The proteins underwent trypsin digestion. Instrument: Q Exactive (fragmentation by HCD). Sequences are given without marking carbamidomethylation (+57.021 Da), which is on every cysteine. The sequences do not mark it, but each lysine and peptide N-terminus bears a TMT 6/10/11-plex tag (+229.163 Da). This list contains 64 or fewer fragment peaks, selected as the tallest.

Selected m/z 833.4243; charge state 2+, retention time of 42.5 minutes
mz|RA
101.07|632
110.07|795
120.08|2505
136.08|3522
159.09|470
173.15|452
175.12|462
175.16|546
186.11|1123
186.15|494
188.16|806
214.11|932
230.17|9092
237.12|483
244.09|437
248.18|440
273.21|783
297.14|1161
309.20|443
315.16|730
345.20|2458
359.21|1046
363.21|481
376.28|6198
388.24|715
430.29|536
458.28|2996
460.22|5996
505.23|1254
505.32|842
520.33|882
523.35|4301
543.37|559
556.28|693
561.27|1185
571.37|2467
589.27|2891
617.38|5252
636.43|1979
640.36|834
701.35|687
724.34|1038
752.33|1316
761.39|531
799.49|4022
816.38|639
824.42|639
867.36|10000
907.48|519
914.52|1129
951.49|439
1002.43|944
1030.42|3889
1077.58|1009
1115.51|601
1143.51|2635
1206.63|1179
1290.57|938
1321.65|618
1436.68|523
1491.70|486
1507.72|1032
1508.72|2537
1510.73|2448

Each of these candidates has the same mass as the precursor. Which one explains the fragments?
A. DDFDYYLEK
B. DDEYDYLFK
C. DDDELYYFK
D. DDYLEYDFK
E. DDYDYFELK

Best fit: B

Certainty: 99%
Peak labels:
ion	m/z
y1	376.28
y2	523.35
y3	636.43
y4	799.49
y5	914.52
y6	1077.58
y7	1206.63
y8	1321.65
b1	345.20
b2	460.22
b3	589.27
b4	752.33
b5	867.36
b6	1030.42
b7	1143.51
b8	1290.57
a3	561.27
a4	724.34
a6	1002.43
a7	1115.51
precursor-H2O^2	824.42
immonium F	120.08
immonium Y	136.08
cleaved tag	230.17